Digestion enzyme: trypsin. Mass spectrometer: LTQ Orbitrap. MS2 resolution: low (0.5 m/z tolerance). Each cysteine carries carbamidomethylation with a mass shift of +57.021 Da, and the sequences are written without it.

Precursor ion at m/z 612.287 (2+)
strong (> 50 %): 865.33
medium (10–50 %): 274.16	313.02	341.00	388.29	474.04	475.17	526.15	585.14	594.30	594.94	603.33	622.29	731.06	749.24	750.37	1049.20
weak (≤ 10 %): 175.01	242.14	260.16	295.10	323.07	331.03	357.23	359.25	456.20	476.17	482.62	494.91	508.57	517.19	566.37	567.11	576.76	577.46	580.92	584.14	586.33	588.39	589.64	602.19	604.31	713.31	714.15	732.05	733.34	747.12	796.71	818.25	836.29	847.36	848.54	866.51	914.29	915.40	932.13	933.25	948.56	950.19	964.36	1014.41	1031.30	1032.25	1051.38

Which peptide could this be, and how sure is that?
* GDSVDQFSNVR: confident

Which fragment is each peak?
175.01 y1; 274.16 y2; 388.29 y3; 475.17 y4; 622.29 y5; 750.37 y6; 865.33 y7; 964.36 y8; 482.62 y8^2+; 526.15 y9^2+; 260.16 b3; 474.04 b5; 602.19 b6; 749.24 b7; 836.29 b8; 950.19 b9; 733.34 y6-NH3; 847.36 y7-H2O; 242.14 b3-H2O; 341.00 b4-H2O; 456.20 b5-H2O; 584.14 b6-H2O; 585.14 b6-NH3; 818.25 b8-H2O; 1031.30 b10-H2O; 331.03 a4; 603.33 prec-H2O^2+; 476.17 y4 iso1; 586.33 b6-NH3 iso1; 866.51 y7 iso1

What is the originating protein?
acetyl-CoA C-acyltransferase (Os02g0817700, Q84P96), residues 436 to 446 (shared; other genes: 1).

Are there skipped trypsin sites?
Zero missed sites.